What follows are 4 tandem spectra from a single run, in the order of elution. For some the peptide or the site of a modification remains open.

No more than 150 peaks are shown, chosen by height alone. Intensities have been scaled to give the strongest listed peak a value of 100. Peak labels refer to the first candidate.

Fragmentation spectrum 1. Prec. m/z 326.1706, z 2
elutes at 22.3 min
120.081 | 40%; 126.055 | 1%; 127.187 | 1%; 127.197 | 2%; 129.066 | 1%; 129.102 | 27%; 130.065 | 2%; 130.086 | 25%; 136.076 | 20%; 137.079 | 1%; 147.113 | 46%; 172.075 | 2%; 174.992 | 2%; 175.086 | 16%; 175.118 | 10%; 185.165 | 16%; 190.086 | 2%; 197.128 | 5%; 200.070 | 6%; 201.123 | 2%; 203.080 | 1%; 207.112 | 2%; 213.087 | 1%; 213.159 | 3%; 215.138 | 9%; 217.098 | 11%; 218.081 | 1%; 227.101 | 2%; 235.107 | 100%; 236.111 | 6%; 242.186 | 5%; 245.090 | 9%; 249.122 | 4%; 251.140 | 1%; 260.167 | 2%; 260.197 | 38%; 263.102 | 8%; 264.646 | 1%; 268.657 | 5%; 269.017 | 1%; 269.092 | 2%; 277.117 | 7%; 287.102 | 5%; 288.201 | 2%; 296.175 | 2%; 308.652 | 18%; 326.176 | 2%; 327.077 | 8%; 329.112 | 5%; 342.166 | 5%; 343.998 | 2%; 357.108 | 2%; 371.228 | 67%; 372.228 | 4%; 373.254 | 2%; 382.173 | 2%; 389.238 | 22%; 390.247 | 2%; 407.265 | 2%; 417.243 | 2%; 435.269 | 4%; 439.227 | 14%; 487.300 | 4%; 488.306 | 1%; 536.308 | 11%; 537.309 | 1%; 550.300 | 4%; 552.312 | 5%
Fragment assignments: no assignments
Candidate: no confident match

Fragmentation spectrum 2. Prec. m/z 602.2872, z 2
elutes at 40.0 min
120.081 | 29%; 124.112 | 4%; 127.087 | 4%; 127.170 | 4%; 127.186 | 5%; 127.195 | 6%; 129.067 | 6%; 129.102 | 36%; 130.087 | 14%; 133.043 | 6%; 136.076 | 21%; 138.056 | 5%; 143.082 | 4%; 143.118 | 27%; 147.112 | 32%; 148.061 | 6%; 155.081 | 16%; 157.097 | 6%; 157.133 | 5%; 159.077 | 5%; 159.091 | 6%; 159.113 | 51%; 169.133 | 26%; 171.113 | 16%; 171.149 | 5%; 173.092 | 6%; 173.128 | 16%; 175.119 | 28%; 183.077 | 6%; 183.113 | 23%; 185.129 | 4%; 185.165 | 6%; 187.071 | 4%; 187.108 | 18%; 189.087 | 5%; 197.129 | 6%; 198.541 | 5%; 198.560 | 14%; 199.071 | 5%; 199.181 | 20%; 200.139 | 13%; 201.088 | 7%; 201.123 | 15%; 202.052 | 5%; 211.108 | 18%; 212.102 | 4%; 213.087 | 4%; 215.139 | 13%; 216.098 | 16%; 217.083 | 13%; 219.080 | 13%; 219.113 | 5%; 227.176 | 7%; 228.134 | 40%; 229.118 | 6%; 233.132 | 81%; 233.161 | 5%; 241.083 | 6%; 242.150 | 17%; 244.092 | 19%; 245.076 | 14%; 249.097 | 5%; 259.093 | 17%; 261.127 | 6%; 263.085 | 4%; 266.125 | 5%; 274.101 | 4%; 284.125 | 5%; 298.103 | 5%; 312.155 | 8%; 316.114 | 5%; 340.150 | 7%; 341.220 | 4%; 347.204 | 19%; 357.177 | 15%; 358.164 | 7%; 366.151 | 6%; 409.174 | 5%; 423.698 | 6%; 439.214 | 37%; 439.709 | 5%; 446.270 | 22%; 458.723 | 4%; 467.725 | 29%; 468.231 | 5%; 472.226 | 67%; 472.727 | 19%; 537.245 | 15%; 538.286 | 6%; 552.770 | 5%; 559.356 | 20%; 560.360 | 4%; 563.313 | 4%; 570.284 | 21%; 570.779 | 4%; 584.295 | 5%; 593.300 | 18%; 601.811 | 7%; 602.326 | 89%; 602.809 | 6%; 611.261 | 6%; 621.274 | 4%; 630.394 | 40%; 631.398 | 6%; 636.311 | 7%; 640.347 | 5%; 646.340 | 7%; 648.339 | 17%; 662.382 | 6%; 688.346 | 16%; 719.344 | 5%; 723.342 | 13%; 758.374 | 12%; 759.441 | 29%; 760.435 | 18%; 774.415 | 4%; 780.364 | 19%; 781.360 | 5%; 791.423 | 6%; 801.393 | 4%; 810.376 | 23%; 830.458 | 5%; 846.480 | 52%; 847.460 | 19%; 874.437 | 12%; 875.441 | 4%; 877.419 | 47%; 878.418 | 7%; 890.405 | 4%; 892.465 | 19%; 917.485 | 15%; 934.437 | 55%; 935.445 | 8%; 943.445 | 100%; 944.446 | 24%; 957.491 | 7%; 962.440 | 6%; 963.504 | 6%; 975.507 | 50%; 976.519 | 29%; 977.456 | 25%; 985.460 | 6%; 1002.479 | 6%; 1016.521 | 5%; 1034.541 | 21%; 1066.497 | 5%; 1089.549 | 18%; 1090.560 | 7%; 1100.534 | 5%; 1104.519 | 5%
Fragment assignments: no assignments
Candidate: none found
A peptide near this m/z would explain some peaks: LNESEALVTAR, 2+, precursor 601.82. Ions: 175.119 is y1 | 228.134 is b2 | 347.204 is y3 | 357.177 is b3 | 446.270 is y4 | 559.356 is y5 | 630.394 is y6 | 759.441 is y7 | 957.491 is b9 | 975.507 is y9 | 1089.549 is y10

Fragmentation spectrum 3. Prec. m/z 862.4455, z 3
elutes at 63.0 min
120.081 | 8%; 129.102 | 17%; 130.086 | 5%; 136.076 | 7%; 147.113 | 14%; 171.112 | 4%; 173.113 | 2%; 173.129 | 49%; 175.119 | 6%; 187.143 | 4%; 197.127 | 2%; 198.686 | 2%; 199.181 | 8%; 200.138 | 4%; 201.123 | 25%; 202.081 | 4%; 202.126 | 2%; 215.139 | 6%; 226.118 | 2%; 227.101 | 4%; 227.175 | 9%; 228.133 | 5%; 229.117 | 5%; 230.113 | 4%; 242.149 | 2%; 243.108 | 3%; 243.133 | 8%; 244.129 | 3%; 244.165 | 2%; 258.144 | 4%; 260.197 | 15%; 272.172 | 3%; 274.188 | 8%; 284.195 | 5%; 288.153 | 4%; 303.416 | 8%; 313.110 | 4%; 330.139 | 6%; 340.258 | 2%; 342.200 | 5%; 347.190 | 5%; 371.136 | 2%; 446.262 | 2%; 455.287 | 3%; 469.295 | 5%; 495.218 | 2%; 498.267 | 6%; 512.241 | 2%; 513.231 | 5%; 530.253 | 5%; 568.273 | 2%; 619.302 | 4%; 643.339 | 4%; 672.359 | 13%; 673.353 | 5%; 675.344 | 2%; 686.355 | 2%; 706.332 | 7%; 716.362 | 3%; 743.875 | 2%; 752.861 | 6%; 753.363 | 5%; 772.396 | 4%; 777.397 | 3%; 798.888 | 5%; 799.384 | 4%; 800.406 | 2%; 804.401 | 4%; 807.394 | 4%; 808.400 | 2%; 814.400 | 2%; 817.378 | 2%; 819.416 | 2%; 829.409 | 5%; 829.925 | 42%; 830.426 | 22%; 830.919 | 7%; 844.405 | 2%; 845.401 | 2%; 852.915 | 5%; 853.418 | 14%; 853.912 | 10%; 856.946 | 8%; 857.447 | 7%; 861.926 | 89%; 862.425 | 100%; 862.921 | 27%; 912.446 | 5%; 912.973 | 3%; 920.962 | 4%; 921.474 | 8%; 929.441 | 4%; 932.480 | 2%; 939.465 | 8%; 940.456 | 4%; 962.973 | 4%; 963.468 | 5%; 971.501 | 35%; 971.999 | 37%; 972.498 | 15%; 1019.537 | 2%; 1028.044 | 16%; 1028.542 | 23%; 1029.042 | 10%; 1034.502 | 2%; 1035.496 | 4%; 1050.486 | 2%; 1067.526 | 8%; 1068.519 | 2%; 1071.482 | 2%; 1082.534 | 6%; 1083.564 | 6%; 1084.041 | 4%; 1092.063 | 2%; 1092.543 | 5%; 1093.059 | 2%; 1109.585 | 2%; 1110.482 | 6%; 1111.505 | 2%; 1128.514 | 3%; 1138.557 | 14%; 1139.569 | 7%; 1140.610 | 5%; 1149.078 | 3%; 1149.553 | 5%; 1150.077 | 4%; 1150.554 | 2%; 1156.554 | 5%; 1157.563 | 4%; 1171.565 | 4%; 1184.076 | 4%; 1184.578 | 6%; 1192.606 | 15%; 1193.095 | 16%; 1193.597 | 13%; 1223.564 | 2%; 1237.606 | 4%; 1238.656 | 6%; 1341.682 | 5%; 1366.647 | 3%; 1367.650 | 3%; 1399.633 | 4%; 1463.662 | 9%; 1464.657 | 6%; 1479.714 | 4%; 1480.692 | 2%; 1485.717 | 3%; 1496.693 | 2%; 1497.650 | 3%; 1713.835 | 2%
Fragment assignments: no assignments
Candidate: not identified

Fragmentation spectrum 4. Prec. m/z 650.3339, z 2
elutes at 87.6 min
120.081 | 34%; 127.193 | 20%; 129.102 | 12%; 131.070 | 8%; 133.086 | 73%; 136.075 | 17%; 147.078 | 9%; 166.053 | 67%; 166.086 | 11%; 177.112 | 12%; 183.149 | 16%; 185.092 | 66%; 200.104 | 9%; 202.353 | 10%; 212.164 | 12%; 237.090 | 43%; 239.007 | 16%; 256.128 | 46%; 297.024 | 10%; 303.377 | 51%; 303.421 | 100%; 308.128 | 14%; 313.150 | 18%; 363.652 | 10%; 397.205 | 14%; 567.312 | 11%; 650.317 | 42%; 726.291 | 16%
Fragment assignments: no assignments
Candidate: not identified

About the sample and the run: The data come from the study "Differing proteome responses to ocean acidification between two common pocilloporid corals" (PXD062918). Sample origin: Stylophora pistillata. The study asks how two pocilloporid corals, Stylophora pistillata and Pocillopora damicornis, adjust their proteomes to ocean acidification. Colonies were kept for about two months in seawater at control (~480 ppm), moderate (~940 ppm) or high (~2800 ppm) pCO2, and whole-body tissue was analysed by label-free quantitative proteomics with three or more replicates per species and treatment. Sample conditions: material: whole body tissue; treatment: seawater pCO2 ~480 ppm (control); time: 62 days; medium: seawater at 28 C; method: Q Exactive HF, label-free. Digest: trypsin. Fragmentation was done with HCD.